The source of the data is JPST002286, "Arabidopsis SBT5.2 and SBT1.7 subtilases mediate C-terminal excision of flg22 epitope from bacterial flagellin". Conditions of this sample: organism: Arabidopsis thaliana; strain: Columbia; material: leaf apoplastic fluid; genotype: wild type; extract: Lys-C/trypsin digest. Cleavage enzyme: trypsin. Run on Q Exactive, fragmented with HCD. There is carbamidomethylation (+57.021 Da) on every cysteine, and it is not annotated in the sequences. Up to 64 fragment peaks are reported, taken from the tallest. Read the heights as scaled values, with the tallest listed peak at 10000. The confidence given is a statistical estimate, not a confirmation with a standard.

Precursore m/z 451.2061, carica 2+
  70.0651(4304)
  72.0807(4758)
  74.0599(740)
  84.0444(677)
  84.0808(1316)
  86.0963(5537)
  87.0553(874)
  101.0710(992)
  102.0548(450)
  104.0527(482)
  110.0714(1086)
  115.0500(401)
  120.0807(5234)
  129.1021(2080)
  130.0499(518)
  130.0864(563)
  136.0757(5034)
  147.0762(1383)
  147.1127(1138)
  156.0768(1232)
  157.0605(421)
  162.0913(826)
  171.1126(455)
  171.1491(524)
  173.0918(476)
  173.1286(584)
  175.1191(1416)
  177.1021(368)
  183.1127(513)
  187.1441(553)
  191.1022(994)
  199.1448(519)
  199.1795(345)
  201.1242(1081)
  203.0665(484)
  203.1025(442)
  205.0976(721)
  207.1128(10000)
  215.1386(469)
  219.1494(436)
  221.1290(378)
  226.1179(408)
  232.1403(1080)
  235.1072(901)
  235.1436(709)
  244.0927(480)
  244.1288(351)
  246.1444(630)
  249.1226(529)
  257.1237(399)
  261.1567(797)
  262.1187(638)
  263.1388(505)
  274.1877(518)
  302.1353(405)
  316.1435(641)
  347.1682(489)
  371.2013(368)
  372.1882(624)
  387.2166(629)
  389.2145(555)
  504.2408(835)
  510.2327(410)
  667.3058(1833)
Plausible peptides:
1. SFYDQNK: 99%
Precursor mass error: -0.1 ppm
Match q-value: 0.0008
Neutral mass: 900.398 Da
Marked peaks:
  70.0651(4304) [unassigned]
  72.0807(4758) [unassigned]
  74.0599(740) [unassigned]
  84.0444(677) [imm. Q-NH3]
  84.0808(1316) [imm. K-NH3]
  86.0963(5537) [unassigned]
  87.0553(874) [imm. N]
  101.0710(992) [imm. Q]
  102.0548(450) [unassigned]
  104.0527(482) [unassigned]
  110.0714(1086) [unassigned]
  115.0500(401) [unassigned]
  120.0807(5234) [imm. F]
  129.1021(2080) [y1-H2O]
  130.0499(518) [unassigned]
  130.0864(563) [y1-NH3]
  136.0757(5034) [imm. Y]
  147.0762(1383) [unassigned]
  147.1127(1138) [y1]
  156.0768(1232) [unassigned]
  157.0605(421) [unassigned]
  162.0913(826) [unassigned]
  171.1126(455) [unassigned]
  171.1491(524) [unassigned]
  173.0918(476) [unassigned]
  173.1286(584) [unassigned]
  175.1191(1416) [unassigned]
  177.1021(368) [unassigned]
  183.1127(513) [unassigned]
  187.1441(553) [unassigned]
  191.1022(994) [unassigned]
  199.1448(519) [unassigned]
  199.1795(345) [unassigned]
  201.1242(1081) [unassigned]
  203.0665(484) [unassigned]
  203.1025(442) [unassigned]
  205.0976(721) [unassigned]
  207.1128(10000) [a2]
  215.1386(469) [unassigned]
  219.1494(436) [unassigned]
  221.1290(378) [unassigned]
  226.1179(408) [unassigned]
  232.1403(1080) [unassigned]
  235.1072(901) [b2]
  235.1436(709) [unassigned]
  244.0927(480) [unassigned]
  244.1288(351) [y2-NH3]
  246.1444(630) [unassigned]
  249.1226(529) [unassigned]
  257.1237(399) [unassigned]
  261.1567(797) [y2]
  262.1187(638) [unassigned]
  263.1388(505) [unassigned]
  274.1877(518) [unassigned]
  302.1353(405) [unassigned]
  316.1435(641) [unassigned]
  347.1682(489) [unassigned]
  371.2013(368) [y3-H2O]
  372.1882(624) [y3-NH3]
  387.2166(629) [unassigned]
  389.2145(555) [y3]
  504.2408(835) [y4]
  510.2327(410) [unassigned]
  667.3058(1833) [y5]